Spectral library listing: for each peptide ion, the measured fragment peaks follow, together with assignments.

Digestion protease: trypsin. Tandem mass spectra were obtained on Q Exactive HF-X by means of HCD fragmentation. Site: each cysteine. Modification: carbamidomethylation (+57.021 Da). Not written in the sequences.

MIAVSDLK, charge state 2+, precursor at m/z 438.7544
104.055	15	immonium M
110.073	3	?
118.034	15	?
120.083	7	?
129.104	9	y1-H2O
136.064	100	?
136.077	4	?
139.023	4	?
143.120	4	?
147.115	7	y1
171.115	5	?
172.118	21	?
175.122	5	?
206.099	4	?
216.083	9	?
217.140	74	a2
228.150	3	?
235.111	10	?
245.135	13	b2
260.201	17	y2
300.943	4	?
316.171	3	b3
318.152	4	?
373.177	7	AVSD internal
407.985	3	?
410.035	11	?
428.043	30	?
436.009	9	?
449.037	8	?
451.033	35	?
462.262	8	y4
463.952	7	?
515.329	3	?
543.920	6	?
561.333	7	y5
561.929	6	?
565.014	3	?
614.398	4	?
632.371	48	y6
745.456	9	y7
How sure: very strong